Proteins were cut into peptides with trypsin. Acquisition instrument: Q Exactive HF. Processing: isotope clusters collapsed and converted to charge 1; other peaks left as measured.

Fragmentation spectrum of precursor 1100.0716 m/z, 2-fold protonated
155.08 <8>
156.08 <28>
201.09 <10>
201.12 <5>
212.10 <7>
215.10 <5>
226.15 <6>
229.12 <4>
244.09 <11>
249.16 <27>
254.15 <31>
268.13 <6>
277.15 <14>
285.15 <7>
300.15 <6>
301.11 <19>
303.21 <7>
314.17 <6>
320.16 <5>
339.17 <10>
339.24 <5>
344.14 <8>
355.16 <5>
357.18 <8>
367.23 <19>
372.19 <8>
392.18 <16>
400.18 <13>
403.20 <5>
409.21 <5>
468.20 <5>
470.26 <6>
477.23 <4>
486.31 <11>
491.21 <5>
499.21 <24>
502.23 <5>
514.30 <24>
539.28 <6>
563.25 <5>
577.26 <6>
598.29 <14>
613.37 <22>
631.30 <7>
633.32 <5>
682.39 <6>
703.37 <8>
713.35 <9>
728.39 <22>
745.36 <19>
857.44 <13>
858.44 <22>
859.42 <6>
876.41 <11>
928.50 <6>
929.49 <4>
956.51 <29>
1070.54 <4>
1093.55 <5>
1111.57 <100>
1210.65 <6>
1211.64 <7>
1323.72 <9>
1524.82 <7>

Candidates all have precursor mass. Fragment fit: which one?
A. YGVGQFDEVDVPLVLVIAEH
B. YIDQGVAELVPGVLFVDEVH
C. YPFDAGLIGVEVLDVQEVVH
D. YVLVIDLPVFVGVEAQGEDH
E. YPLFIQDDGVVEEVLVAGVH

Answer: B
Per candidate, the matched b and y ions number 2 for A, 12 for B, 1 for C, 1 for D and 1 for E.

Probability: 99%
Ion assignments: {"1111.57": "y10", "254.15": "int(VPG)", "156.08": "y1", "249.16": "a2", "499.21": "y4", "514.30": "int(PGVLF)", "858.44": "y7", "745.36": "y6", "301.11": "int(DQG)", "367.23": "int(LVPG)", "392.18": "b3", "598.29": "y5", "277.15": "b2", "400.18": "int(DQGV)", "876.41": "b8", "244.09": "int(DQ)", "201.09": "int(AE)", "1323.72": "y12", "155.08": "int(PG)", "357.18": "int(IDQ)", "344.14": "int(VDE)", "285.15": "int(QGV)", "577.26": "b5", "314.17": "int(AEL)", "300.15": "int(VAE)", "1210.65": "y11", "215.10": "int(VD)", "491.21": "int(FVDE)", "502.23": "b4-H2O", "1093.55": "y10-H2O", "201.12": "int(ID-CO)", "229.12": "int(ID)", "1070.54": "b10-H2O"}